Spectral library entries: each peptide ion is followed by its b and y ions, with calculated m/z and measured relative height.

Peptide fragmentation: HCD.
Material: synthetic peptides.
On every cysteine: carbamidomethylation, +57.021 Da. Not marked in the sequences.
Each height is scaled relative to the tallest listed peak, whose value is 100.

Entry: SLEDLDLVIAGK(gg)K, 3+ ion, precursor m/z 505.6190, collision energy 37
147.11,9 [y1] 201.12,42 [b2] 330.17,6 [b3] 389.25,27 [y2]
445.19,12 [b4] 446.27,68 [y3] 479.29,2 [y8++] 517.31,100 [y4]
558.28,11 [b5] 630.39,86 [y5] 673.30,24 [b6] 729.46,24 [y6]
786.39,10 [b7] 842.55,7 [y7] 957.57,8 [y8]

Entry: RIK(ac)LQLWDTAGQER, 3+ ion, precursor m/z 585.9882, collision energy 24
175.12,3 [y1] 220.65,2 [b3++] 277.19,4 [b4++] 304.16,3 [y2]
331.17,4 [y6++] 341.22,28 [b5++] 397.77,16 [b6++] 432.22,3 [y3]
440.30,12 [b3] 481.72,8 [y8++] 489.24,51 [y4] 490.81,20 [b7++]
538.26,2 [y9++] 548.32,4 [b8++] 553.38,19 [b4] 560.28,32 [y5]
598.84,17 [b9++] 634.36,1 [b10++] 661.33,43 [y6] 681.44,65 [b5]
776.35,83 [y7] 794.52,100 [b6] 962.43,37 [y8] 980.60,13 [b7]
1075.52,10 [y9] 1095.63,8 [b8]

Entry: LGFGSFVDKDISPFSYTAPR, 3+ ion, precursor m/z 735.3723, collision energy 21
171.11,3 [b2] 272.17,4 [y2] 318.18,3 [b3] 343.21,6 [y3]
375.20,2 [b4] 444.26,12 [y4] 462.23,2 [b5] 469.74,100 [y8++]
513.26,33 [y9++] 533.76,6 [b10++] 590.31,6 [b11++] 607.32,13 [y5]
609.30,2 [b6] 633.82,19 [b12++] 682.35,7 [b13++] 691.36,2 [y12++]
694.35,21 [y6] 708.37,4 [b7] 748.87,5 [y13++] 755.88,6 [b14++]
798.41,7 [y14++] 799.40,6 [b15++] 823.40,2 [b8] 841.42,8 [y7]
871.94,9 [y15++] 880.93,1 [b16++] 915.46,5 [y16++] 931.45,2 [b17++]
938.47,33 [y8] 943.97,11 [y17++] 1017.50,3 [y18++] 1025.51,10 [y9]
1046.01,5 [y19++] 1066.52,5 [b10] 1179.60,10 [b11] 1266.64,22 [b12]

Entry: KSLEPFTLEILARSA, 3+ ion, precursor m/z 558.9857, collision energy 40
177.09,7 [y2] 216.13,2 [b2] 259.16,3 [y5++] 329.22,3 [b3]
333.19,18 [y3] 402.22,3 [b7++] 404.23,79 [y4] 458.26,25 [b4]
517.31,100 [y5] 555.31,11 [b5] 630.39,67 [y6] 702.38,15 [b6]
759.44,58 [y7] 803.43,22 [b7] 872.52,22 [y8] 916.51,10 [b8]
973.57,4 [y9] 1045.56,11 [b9] 1158.64,2 [b10]

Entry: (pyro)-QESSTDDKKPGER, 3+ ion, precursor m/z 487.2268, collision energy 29
175.12,13 [y1] 229.62,46 [y4++] 241.08,37 [b2] 293.67,7 [y5++]
328.11,18 [b3] 357.72,41 [y6++] 361.18,9 [y3] 415.15,2 [b4]
415.23,22 [y7++] 458.24,100 [y4] 472.74,33 [y8++] 523.27,63 [y9++]
566.78,68 [y10++] 586.33,10 [y5] 610.30,90 [y11++] 643.28,3 [b12++]
714.43,6 [y6] 1002.44,7 [b9]

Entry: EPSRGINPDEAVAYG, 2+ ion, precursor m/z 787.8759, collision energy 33
227.10,3 [b2] 239.10,79 [y2] 310.14,16 [y3] 314.13,9 [b3]
409.21,3 [y4] 470.24,5 [b4] 483.74,28 [b9++] 548.26,62 [b10++]
583.78,100 [b11++] 633.31,14 [b12++] 640.34,12 [b6] 668.83,4 [b13++]
754.38,50 [b7] 966.46,34 [b9] 1095.51,26 [b10] 1166.54,63 [b11]
1265.61,24 [b12] 1336.65,39 [b13]

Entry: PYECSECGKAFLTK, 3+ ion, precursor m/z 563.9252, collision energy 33
147.11,58 [y1] 248.16,90 [y2] 261.12,62 [b2] 361.24,32 [y3]
390.17,36 [b3] 462.75,23 [y8++] 508.31,19 [y4] 550.20,12 [b4]
570.79,14 [y10++] 579.35,44 [y5] 591.73,15 [b10++] 637.23,6 [b5]
650.80,85 [y11++] 665.27,16 [b11++] 715.33,86 [y12++] 764.47,41 [y7]
766.27,16 [b6] 796.86,100 [y13++] 924.50,45 [y8] 926.30,5 [b7]
1053.54,19 [y9] 1140.57,32 [y10] 1300.60,16 [y11]

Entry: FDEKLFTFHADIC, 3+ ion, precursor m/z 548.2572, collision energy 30
179.05,77 [y1] 263.10,10 [b2] 292.13,4 [y2] 392.15,5 [b3]
520.24,3 [b4] 583.29,9 [b9++] 618.81,5 [b10++] 633.32,7 [b5]
676.32,100 [b11++] 732.86,8 [b12++] 748.35,2 [y12++] 762.32,1 [y6]
780.39,3 [b6] 863.37,2 [y7] 881.44,2 [b7] 1028.51,4 [b8]
1351.63,1 [b11]

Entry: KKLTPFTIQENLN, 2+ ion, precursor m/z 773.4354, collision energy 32
133.06,61 [y1] 246.14,47 [y2] 257.20,31 [b2] 360.19,6 [y3]
370.28,29 [b3] 465.29,7 [b8++] 471.33,100 [b4] 489.23,6 [y4]
529.32,20 [b9++] 593.85,38 [b10++] 617.29,12 [y5] 650.87,98 [b11++]
707.41,45 [b12++] 715.45,27 [b6] 816.50,35 [b7] 831.42,7 [y7]
929.58,75 [b8] 1057.64,44 [b9] 1075.54,15 [y9] 1186.68,38 [b10]
1300.73,56 [b11] 1413.81,10 [b12]

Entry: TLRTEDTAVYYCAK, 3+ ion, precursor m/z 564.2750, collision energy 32
147.11,14 [y1] 215.14,3 [b2] 218.15,8 [y2] 352.66,7 [y5++]
358.68,4 [b6++] 371.24,3 [b3] 378.18,27 [y3] 409.21,7 [b7++]
444.72,5 [b8++] 494.26,2 [b9++] 541.24,49 [y4] 601.33,6 [b5]
704.31,80 [y5] 716.36,34 [b6] 738.84,100 [y12++] 795.39,18 [y13++]
803.38,33 [y6] 817.41,30 [b7] 874.41,7 [y7] 888.44,61 [b8]
987.51,14 [b9] 1150.57,2 [b10]

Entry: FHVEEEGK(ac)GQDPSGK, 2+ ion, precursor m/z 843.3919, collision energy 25
147.11,2 [y1] 204.13,7 [y2] 285.13,88 [b2] 291.17,2 [y3]
384.20,47 [b3] 388.22,100 [y4] 503.25,14 [y5] 513.25,17 [b4]
631.30,3 [y6] 642.29,16 [b5] 688.33,28 [y7] 701.33,3 [y13++]
769.86,29 [y14++] 771.33,22 [b6] 828.35,4 [b7] 858.43,4 [y8]
915.45,31 [y9] 998.46,29 [b8] 1044.50,20 [y10] 1055.48,4 [b9]
1173.54,26 [y11] 1183.54,15 [b10] 1298.56,76 [b11] 1302.58,49 [y12]
1401.65,65 [y13] 1539.67,3 [b14]

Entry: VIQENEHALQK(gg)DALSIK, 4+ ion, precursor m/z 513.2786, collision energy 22
147.11,2 [y1] 213.16,19 [b2] 341.22,3 [b3] 347.23,2 [y3]
460.31,2 [y4] 468.91,1 [b11+++] 507.25,4 [b12+++] 531.35,4 [y5]
570.63,7 [y14+++] 613.32,100 [y15+++] 646.38,6 [y6] 651.01,27 [y16+++]
733.90,1 [y12++] 790.92,3 [y13++] 855.44,4 [y14++] 888.51,2 [y7]
919.47,1 [y15++]